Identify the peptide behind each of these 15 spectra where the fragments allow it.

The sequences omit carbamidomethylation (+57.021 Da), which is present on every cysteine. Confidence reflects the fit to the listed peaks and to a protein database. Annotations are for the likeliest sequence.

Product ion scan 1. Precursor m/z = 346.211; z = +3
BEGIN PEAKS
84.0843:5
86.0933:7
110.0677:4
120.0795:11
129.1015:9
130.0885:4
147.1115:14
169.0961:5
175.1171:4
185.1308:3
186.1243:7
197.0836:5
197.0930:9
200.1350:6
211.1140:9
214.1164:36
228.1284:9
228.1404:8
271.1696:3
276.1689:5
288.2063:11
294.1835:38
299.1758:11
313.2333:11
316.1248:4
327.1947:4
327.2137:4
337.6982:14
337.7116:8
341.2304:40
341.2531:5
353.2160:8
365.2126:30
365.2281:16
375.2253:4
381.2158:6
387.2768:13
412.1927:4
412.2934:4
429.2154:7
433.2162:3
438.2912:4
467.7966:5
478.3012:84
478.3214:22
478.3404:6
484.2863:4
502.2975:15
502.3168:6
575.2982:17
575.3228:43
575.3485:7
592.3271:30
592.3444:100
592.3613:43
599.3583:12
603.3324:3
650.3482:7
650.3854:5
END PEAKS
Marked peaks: b3 (341.2304), y4 (502.2975), y3 (387.2768), y5 (599.3583), y2 (288.2063), a3 (313.2333), y4-H2O (484.2863), y1 (175.1171), b7++ (375.2253), b4 (438.2912)
Putative peptide: ARLPPDVLR (moderate, 70%); else other (very weak, 30%)

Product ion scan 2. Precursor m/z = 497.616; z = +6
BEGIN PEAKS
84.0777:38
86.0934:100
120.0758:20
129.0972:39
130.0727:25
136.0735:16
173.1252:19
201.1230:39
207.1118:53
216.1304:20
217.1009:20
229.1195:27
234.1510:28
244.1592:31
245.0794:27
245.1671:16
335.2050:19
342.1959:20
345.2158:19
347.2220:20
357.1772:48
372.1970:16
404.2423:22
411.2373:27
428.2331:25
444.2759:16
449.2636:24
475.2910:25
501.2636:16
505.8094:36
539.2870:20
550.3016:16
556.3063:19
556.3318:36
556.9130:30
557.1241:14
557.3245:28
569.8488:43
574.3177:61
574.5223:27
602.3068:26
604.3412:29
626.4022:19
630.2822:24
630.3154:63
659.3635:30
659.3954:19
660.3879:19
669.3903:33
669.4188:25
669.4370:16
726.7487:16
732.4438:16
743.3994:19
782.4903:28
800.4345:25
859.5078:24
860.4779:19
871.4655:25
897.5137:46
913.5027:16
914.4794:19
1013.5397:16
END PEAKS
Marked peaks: -
Putative peptide: unknown

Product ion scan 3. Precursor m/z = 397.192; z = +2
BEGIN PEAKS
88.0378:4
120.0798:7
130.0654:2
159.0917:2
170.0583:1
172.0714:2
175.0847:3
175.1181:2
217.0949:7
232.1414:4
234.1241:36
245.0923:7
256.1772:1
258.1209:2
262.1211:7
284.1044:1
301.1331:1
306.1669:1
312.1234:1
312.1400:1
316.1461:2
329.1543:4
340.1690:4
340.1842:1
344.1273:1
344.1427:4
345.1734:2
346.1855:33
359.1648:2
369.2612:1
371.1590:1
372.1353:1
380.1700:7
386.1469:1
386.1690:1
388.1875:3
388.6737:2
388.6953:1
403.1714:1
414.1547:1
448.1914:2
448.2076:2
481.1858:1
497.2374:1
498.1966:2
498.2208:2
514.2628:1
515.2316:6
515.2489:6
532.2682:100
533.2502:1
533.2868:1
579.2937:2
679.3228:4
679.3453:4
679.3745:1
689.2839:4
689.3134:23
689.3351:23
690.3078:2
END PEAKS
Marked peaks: -
Putative peptide: unassigned

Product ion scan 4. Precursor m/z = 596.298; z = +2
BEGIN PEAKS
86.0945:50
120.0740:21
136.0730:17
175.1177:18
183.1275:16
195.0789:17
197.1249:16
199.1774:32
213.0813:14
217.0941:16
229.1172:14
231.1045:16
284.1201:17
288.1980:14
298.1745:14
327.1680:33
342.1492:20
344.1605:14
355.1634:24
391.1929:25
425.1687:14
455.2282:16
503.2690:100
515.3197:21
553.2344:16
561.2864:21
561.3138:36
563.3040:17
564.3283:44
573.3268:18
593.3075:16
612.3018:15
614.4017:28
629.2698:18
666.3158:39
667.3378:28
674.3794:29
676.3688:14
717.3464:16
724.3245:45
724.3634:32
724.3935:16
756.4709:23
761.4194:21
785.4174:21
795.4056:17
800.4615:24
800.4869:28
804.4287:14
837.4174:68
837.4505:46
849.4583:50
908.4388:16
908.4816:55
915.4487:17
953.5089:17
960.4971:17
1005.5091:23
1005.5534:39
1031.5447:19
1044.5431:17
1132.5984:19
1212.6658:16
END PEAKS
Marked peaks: y8++ (503.2690), y6 (837.4174), y7 (908.4816), imm L/I (86.0945), b4 (355.1634), y8 (1005.5091), y1 (175.1177), b3 (284.1201)
Putative peptide: ADPALCFLER (very weak, 30%); else other (moderate, 70%)

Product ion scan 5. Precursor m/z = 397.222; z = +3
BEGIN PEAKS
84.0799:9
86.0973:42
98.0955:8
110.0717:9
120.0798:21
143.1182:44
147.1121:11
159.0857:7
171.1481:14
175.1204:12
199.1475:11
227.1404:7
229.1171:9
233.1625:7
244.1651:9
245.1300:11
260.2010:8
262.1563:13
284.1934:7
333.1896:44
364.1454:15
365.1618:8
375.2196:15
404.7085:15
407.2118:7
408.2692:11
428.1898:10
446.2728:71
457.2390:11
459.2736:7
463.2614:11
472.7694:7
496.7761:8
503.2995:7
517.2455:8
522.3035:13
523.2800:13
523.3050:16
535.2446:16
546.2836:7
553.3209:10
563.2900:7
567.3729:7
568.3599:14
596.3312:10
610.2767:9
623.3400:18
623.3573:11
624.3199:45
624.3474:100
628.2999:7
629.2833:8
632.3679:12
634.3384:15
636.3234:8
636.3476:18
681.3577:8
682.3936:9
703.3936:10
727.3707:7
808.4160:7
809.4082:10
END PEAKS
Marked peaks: -
Putative peptide: unknown

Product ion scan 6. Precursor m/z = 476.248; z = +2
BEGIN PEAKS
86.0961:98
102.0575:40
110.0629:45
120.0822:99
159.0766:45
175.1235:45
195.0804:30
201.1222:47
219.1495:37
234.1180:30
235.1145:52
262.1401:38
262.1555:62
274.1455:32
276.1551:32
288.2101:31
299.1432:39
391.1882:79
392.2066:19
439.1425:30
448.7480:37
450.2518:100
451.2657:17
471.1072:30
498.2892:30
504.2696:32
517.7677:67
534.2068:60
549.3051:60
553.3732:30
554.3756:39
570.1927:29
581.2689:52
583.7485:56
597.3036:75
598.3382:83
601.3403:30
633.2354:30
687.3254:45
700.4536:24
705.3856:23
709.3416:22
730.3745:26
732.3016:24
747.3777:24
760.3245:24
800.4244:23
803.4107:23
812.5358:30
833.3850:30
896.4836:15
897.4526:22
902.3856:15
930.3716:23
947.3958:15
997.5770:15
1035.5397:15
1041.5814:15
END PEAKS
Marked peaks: -
Putative peptide: none found

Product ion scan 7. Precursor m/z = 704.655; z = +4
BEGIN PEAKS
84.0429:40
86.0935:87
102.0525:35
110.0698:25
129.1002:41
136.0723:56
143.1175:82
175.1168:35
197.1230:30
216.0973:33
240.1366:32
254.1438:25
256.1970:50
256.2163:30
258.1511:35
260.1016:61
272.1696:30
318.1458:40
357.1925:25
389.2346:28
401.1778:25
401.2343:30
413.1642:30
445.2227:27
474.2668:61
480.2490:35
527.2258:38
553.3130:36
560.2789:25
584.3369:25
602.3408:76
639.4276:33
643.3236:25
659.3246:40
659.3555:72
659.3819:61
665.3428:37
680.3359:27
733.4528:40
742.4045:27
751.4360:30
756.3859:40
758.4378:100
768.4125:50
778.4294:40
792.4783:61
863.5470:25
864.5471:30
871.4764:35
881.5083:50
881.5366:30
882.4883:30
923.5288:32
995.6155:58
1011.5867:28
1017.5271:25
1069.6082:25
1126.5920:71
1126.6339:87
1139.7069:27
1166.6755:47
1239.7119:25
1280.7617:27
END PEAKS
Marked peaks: imm L/I (86.0935), y20++ (1126.6339), y6 (659.3555), y4 (474.2668), y16++ (881.5083), b3 (318.1458), imm E-H2O (84.0429), y1 (175.1168), y20+++ (751.4360)
Putative peptide: YGPVFTIYLGPWRPVVVLVGQEAVR (moderate, 75%); else other (very weak, 25%)

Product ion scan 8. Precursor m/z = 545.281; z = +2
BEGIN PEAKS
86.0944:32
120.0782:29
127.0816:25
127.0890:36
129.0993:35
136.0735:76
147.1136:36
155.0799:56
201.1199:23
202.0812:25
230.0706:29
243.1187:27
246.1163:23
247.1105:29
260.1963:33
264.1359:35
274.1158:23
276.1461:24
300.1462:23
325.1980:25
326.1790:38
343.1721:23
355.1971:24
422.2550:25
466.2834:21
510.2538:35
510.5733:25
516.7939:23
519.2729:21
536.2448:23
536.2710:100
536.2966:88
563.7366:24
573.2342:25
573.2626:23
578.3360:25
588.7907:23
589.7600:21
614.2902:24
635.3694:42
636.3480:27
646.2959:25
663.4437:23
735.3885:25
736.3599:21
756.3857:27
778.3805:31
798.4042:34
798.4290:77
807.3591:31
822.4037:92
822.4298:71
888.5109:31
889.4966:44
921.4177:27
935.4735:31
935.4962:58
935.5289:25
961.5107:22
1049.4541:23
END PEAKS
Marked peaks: parent-H2O++ (536.2710), y7 (822.4037), y8 (935.4962), b2 (155.0799), a2 (127.0890), y1 (147.1136), y2 (260.1963), imm L/I (86.0944), internal-PLSCD (573.2342), b4 (355.1971)
Putative peptide: GPLSCDTVLK (moderate, 70%); else other (very weak, 30%)

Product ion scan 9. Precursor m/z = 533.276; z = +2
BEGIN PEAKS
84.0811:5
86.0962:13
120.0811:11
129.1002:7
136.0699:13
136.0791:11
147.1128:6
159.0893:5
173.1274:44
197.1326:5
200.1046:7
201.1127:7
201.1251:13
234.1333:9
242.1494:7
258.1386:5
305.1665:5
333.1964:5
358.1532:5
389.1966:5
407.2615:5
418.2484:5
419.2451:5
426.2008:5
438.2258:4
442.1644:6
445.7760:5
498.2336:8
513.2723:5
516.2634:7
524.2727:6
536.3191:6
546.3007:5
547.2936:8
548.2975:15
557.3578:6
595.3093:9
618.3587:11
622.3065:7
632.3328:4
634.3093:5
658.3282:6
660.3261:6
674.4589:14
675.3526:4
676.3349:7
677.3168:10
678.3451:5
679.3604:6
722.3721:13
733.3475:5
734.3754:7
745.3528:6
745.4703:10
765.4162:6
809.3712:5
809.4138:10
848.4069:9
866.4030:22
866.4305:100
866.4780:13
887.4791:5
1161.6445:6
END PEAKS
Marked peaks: -
Putative peptide: unassigned

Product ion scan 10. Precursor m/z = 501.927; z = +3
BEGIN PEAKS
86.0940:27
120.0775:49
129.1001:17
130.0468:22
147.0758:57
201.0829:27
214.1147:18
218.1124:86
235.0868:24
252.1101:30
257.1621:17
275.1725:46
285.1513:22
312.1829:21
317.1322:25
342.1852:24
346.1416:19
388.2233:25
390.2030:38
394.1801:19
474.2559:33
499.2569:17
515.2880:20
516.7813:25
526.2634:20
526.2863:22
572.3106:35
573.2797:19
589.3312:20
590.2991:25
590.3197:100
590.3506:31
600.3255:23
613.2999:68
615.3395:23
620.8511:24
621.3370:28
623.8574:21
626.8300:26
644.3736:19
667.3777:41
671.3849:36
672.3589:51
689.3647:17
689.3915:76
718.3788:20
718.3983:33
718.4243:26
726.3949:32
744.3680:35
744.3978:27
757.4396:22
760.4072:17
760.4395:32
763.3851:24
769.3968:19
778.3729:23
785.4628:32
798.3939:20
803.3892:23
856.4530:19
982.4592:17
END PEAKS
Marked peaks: -
Putative peptide: none found

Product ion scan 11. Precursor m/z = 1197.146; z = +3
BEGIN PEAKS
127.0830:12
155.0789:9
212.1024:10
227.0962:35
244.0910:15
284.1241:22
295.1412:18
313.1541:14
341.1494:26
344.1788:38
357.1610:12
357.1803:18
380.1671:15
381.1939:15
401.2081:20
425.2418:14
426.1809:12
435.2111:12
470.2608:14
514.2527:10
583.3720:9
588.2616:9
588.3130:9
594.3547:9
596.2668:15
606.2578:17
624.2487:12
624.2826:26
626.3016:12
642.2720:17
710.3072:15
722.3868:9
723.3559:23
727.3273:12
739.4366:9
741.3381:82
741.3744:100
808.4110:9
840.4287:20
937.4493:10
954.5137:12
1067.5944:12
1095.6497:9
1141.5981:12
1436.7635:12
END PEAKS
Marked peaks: -
Putative peptide: none found

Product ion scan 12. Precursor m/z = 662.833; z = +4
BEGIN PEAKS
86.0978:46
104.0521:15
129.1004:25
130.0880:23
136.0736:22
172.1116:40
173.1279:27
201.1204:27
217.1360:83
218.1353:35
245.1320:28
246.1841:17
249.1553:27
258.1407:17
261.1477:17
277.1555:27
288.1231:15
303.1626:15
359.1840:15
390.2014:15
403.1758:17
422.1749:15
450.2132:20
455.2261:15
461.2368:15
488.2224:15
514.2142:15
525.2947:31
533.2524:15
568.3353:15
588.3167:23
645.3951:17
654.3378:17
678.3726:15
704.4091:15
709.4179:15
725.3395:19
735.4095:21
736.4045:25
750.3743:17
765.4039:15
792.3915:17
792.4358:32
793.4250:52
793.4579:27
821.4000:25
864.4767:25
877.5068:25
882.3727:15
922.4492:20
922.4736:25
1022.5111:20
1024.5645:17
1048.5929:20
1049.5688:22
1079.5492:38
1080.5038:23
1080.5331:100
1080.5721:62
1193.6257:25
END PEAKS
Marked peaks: -
Putative peptide: no peptide assigned

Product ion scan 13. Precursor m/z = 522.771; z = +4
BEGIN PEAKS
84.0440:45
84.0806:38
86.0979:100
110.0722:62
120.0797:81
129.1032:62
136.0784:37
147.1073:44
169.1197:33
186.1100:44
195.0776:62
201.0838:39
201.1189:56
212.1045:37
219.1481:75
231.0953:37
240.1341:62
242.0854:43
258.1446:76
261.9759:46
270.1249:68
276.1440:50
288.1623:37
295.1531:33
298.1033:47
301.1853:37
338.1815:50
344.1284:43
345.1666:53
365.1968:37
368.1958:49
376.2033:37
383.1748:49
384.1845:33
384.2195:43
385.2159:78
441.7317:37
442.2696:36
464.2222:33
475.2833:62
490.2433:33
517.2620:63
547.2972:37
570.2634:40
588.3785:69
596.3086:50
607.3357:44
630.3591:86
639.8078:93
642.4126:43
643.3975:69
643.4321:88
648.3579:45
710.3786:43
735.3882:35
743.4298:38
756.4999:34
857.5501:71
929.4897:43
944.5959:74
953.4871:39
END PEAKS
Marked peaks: -
Putative peptide: unknown

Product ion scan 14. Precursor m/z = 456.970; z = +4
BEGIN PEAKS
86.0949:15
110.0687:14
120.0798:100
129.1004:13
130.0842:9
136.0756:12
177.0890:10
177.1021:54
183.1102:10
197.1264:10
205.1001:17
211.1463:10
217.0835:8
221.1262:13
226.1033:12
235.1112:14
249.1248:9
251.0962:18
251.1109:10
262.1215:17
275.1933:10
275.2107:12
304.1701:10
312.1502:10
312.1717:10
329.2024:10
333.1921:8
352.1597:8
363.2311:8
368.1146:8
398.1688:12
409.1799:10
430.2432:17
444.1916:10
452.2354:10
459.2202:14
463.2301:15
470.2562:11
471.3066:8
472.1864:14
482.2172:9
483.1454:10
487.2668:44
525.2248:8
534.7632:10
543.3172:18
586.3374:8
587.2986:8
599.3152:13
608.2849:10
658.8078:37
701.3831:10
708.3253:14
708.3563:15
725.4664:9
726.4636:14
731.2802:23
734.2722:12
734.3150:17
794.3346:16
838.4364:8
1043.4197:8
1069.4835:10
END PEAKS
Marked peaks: -
Putative peptide: unidentified

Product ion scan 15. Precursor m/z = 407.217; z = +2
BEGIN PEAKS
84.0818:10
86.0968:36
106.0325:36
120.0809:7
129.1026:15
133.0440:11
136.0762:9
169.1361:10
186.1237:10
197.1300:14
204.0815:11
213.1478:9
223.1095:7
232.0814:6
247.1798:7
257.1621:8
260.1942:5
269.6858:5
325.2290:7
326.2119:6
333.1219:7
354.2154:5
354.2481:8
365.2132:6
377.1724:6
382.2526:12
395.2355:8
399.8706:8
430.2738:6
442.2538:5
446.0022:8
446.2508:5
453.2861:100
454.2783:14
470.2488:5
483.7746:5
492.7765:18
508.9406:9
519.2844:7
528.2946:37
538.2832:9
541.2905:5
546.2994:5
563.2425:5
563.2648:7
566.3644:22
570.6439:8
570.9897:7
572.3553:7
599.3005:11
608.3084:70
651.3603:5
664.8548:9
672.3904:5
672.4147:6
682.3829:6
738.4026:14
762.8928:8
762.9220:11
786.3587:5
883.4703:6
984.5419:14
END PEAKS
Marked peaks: -
Putative peptide: unknown

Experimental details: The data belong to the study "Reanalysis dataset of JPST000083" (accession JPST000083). In terms of species, the sample is from Homo sapiens. Digestion was done with trypsin. The instrument used was TripleTOF 5600.